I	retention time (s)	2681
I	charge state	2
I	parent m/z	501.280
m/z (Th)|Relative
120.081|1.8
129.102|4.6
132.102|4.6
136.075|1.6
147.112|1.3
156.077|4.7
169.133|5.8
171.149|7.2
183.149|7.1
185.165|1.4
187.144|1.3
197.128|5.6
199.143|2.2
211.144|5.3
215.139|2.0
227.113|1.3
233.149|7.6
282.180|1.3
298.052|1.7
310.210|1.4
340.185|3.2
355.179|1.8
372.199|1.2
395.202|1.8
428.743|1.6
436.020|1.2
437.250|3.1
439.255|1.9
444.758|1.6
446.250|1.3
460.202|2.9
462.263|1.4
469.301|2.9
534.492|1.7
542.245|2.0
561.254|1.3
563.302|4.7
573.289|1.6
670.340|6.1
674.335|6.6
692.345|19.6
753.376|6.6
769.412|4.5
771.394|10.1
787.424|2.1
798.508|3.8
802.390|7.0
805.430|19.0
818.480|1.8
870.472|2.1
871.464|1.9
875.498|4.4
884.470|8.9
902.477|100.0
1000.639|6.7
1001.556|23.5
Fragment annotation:
902.477 y8
1001.556 precursor
692.345 y6
805.430 y7
884.470 y8-H2O
233.149 y2
183.149 internal PI-CO
674.335 y6-H2O
670.340 internal PIESDK
169.133 a2
197.128 b2
211.144 internal PI
563.302 y5
132.102 y1
769.412 b7
340.185 internal PIE
460.202 internal ESDK
787.424 y7-H2O
215.139 y2-H2O
542.245 internal PIESD
439.255 b4
310.210 b3
Ranked matches:
1) VPIESDKTL - high, 99%
Mods: none | Elemental formula: C44H76N10O16 | Matched intensity: 72% | Backbone bonds with an ion: 6 of 8 | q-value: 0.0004 | Stretches of unproven order: S5-K7

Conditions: Species sampled: Homo sapiens. Sample details: strain: Jurkat; material: cells; health: T-cell acute lymphoblastic leukemia; treatment: lysis with sodium deoxycholate; dose: 0.25% (w/v); extract: HLA class I immunoprecipitation (W6/32); fraction: pooled even fractions. Proteolytic digestion was not part of the sample preparation. The instrument used was Orbitrap Fusion Lumos.